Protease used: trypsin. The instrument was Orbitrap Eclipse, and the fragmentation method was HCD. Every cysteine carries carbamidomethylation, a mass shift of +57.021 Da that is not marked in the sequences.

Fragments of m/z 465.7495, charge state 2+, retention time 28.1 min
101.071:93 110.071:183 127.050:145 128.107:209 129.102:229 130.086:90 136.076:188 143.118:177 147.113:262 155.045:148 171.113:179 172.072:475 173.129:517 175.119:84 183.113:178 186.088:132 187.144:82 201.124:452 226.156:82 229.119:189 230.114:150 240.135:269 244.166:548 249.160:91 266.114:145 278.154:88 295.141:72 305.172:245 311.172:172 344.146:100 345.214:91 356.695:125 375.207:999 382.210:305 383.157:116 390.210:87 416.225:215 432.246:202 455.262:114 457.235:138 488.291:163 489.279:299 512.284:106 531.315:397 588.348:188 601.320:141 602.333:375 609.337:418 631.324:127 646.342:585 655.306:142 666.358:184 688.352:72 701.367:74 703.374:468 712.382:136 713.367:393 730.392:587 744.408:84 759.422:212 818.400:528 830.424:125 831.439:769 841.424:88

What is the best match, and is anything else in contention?
1. GNLDVSTPK (prob. 0.99)

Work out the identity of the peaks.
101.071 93 unknown
110.071 183 unknown
127.050 145 unknown
128.107 209 unknown
129.102 229 y1-18
130.086 90 y1-17
136.076 188 unknown
143.118 177 unknown
147.113 262 y1
155.045 148 b2-17
171.113 179 unknown
172.072 475 b2
173.129 517 unknown
175.119 84 unknown
183.113 178 unknown
186.088 132 unknown
187.144 82 unknown
201.124 452 unknown
226.156 82 y2-18
229.119 189 unknown
230.114 150 unknown
240.135 269 unknown
244.166 548 y2
249.160 91 unknown
266.114 145 unknown
278.154 88 unknown
295.141 72 unknown
305.172 245 unknown
311.172 172 unknown
344.146 100 unknown
345.214 91 y3
356.695 125 unknown
375.207 999 unknown
382.210 305 unknown
383.157 116 b4-17
390.210 87 unknown
416.225 215 unknown
432.246 202 y4
455.262 114 unknown
457.235 138 p-17^2+
488.291 163 unknown
489.279 299 unknown
512.284 106 unknown
531.315 397 y5
588.348 188 unknown
601.320 141 unknown
602.333 375 unknown
609.337 418 unknown
631.324 127 unknown
646.342 585 y6
655.306 142 unknown
666.358 184 unknown
688.352 72 unknown
701.367 74 unknown
703.374 468 unknown
712.382 136 unknown
713.367 393 unknown
730.392 587 unknown
744.408 84 unknown
759.422 212 y7
818.400 528 unknown
830.424 125 unknown
831.439 769 unknown
841.424 88 unknown
Likely also present: IDDVVNTR, 2+, precursor 466.25. Ions: 175.119 = y1 | 229.119 = b2 | 344.146 = b3 | 390.210 = y3 | 489.279 = y4 | 588.348 = y5 | 703.374 = y6 | 818.400 = y7